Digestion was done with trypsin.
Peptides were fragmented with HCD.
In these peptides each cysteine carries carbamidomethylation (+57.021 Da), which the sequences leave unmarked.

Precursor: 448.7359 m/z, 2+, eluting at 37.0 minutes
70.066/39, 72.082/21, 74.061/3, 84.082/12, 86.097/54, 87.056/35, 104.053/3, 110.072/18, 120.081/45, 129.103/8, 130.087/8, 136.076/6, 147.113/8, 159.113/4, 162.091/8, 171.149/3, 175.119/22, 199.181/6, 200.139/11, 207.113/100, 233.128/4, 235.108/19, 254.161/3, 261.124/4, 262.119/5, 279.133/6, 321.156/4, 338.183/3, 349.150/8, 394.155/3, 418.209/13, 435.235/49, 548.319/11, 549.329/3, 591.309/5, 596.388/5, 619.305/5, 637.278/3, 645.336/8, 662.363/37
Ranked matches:
#1 SFNIPYR (99%)
Modifications: none | Formula: C42H61N11O11 | Theoretical neutral mass: 895.4552 Da | Precursor mass error: +2.3 ppm | Backbone bonds with an ion: 5 of 6 | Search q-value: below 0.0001 | Precursor neutral mass: 895.457 Da | Residues the ladder does not order: S1-F2
Fragment annotation:
70.066/39 [imm(P)], 72.082/21 [?], 74.061/3 [?], 84.082/12 [?], 86.097/54 [imm(L/I)], 87.056/35 [imm(N)], 104.053/3 [?], 110.072/18 [?], 120.081/45 [imm(F)], 129.103/8 [?], 130.087/8 [?], 136.076/6 [imm(Y)], 147.113/8 [?], 159.113/4 [?], 162.091/8 [?], 171.149/3 [?], 175.119/22 [y1], 199.181/6 [?], 200.139/11 [?], 207.113/100 [a2], 233.128/4 [int PY-CO], 235.108/19 [b2], 254.161/3 [?], 261.124/4 [int PY], 262.119/5 [int FN], 279.133/6 [?], 321.156/4 [a3], 338.183/3 [y2], 349.150/8 [b3], 394.155/3 [?], 418.209/13 [y3-NH3], 435.235/49 [y3], 548.319/11 [y4], 549.329/3 [?], 591.309/5 [?], 596.388/5 [?], 619.305/5 [?], 637.278/3 [?], 645.336/8 [y5-NH3], 662.363/37 [y5]